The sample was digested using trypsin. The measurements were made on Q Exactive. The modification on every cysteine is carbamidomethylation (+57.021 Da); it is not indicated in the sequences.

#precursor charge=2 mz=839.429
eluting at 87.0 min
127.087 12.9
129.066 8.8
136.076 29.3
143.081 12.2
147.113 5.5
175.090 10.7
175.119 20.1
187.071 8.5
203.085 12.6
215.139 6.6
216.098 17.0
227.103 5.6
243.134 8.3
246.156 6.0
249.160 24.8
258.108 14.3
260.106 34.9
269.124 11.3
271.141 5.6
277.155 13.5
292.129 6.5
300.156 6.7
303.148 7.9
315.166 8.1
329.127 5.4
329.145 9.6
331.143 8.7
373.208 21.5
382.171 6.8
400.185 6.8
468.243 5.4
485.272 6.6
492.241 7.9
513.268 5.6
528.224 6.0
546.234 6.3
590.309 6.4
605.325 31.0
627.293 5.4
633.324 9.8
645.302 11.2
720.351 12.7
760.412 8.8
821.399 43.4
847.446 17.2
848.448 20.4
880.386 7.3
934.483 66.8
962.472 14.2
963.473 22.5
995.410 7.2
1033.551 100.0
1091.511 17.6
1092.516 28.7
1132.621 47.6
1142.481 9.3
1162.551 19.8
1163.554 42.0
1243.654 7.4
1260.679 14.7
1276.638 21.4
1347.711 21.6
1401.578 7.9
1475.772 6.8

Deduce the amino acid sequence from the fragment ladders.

Precursor (2+) at m/z 839.429: neutral mass 1676.843 Da.

Start at 19.018 (water plus a proton) and follow the y series from the C-terminus:
y1 175.119: +156.101 = R
y ion 492.241: +317.122 = a gap that could be M + W
y ion 605.325: +113.084 = L/I
y ion 720.351: +115.026 = D
y ion 821.399: +101.048 = T
y ion 934.483: +113.084 = L/I
y ion 1033.551: +99.068 = V
y ion 1132.621: +99.070 = V
y ion 1260.679: +128.058 = Q
y ion 1347.711: +87.032 = S
y ion 1475.772: +128.061 = a gap that could be Q, or A + G
Difference between MH+ and the last y ion: 202.08 = a gap that could be A + M, or D + S, or T + T

b series, read from the N-terminus, beginning at a proton (1.007):
b2 203.085: +202.078 = a gap that could be A + M, or D + S, or T + T
b3 260.106: +57.021 = G
b4 331.143: +71.037 = A
b6 546.234: +215.091 = a gap that could be N + T, or Q + S
b7 645.302: +99.068 = V

What the steps support is (202.078 Da)GASQVVLTDL(317.122 Da)R; they leave the rest open. I and L are not distinguished.

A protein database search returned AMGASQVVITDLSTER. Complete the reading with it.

AM weighs 202.078, for the gap of 202.078.
STE weighs 317.122, for the gap of 317.122.
Peptide mass: 1676.840 Da (calculated).

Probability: 99%
Peak assignments:
175.119  y1 +R
492.241  y4 +STE
605.325  y5 +L
720.351  y6 +D
821.399  y7 +T
934.483  y8 +I
1033.551  y9 +V
1132.621  y10 +V
1260.679  y11 +Q
1347.711  y12 +S
1475.772  y14 +GA
203.085  b2 +AM
260.106  b3 +G
331.143  b4 +A
546.234  b6 +SQ
645.302  b7 +V
1243.654  y11-NH3
528.224  b6-H2O
627.293  b7-H2O
175.090  a2
303.148  a4
129.066  internal GA
215.139  internal IT
216.098  internal SQ
315.166  internal SQV